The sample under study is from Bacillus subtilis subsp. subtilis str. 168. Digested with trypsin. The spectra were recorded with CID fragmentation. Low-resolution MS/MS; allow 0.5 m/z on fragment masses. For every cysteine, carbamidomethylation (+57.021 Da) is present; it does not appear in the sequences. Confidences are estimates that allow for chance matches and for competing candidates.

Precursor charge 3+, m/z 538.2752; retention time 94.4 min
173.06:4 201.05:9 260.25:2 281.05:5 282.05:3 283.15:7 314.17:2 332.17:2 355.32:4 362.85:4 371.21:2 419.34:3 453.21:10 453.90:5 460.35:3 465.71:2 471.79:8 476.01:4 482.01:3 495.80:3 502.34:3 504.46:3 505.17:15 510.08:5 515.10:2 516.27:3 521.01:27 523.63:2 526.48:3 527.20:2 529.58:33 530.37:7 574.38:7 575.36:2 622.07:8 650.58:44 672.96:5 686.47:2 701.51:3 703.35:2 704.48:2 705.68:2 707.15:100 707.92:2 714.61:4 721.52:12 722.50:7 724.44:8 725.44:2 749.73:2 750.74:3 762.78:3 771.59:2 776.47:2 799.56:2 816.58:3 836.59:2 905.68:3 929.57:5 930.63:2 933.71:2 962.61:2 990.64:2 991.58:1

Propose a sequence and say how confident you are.
AEIGYEIIPEHWR, 99%

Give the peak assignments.
a2 (173.06), b2 (201.05), y6 2+ (419.34), y7 2+ (476.01), b5-H2O (516.27), y9 2+ (622.07), y10 2+ (650.58), y11 2+ (707.15), y5 (724.44), y5 iso1 (725.44), y12 2+ (771.59), b7 (776.47)

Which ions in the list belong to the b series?
b2 and b7.